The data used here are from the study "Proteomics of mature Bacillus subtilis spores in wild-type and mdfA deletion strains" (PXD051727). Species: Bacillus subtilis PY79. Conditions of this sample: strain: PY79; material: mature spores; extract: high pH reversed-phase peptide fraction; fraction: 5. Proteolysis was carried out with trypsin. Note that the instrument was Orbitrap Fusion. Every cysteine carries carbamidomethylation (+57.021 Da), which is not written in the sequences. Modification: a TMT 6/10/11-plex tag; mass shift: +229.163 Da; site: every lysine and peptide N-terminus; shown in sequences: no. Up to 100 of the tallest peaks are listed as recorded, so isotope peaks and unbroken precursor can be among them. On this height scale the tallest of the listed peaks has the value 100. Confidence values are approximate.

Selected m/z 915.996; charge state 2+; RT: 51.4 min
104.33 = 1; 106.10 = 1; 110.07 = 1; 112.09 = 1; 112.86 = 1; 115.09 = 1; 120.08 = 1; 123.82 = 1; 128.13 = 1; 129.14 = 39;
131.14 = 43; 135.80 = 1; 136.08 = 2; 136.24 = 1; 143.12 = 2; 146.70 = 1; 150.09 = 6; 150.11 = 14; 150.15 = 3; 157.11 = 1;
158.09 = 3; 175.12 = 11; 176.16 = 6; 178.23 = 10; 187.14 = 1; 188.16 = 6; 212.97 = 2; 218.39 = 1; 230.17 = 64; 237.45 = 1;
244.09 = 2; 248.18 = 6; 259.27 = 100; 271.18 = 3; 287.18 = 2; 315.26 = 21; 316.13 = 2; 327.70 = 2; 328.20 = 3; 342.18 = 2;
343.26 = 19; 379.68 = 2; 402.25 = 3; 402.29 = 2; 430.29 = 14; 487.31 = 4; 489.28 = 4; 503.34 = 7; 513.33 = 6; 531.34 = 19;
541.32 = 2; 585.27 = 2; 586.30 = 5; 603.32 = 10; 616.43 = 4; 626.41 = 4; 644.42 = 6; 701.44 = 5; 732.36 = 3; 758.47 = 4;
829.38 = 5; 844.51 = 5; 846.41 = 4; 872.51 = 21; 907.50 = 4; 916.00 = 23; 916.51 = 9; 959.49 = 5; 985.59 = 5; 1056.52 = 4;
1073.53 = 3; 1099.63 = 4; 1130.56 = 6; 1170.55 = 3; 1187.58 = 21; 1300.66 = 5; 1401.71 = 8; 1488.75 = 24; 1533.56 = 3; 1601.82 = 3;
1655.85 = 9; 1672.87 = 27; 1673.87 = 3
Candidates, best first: {"ISTIGGNINENSGGLR": "99%"}
Modified residues: only the fixed ones; Calculated monoisotopic mass: 1829.9798 Da; Backbone bonds with an ion: 13 of 15; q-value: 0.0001; Protein: Glycolate oxidase subunit GlcD (glcD, P94535); Position in protein: 138-153
Interpreted peaks:
- 175.12: y1
- 402.25: y4
- 489.28: y5
- 603.32: y6
- 732.36: y7
- 846.41: y8
- 959.49: y9
- 1073.53: y10
- 1130.56: y11
- 1187.58: y12
- 1300.66: y13
- 1401.71: y14
- 1488.75: y15
- 343.26: b1
- 430.29: b2
- 531.34: b3
- 644.42: b4
- 701.44: b5
- 758.47: b6
- 872.51: b7
- 985.59: b8
- 1099.63: b9
- 157.11: y1-H2O
- 158.09: y1-NH3
- 271.18: y2-NH3
- 328.20: y3-NH3
- 586.30: y6-NH3
- 829.38: y8-NH3
- 1056.52: y10-NH3
- 1170.55: y12-NH3
- 513.33: b3-H2O
- 626.41: b4-H2O
- 315.26: a1
- 402.29: a2
- 503.34: a3
- 616.43: a4
- 844.51: a7
- 907.50: precursor-NH3^2
- 916.00: precursor^2
- 244.09: internal NE
- 316.13: internal NSGG
- 342.18: internal NIN
- 112.09: immonium R-NH3
- 230.17: cleaved tag
- 128.13: tag reporter
- 129.14: tag reporter
- 131.14: tag reporter
- 916.51: precursor^2 iso1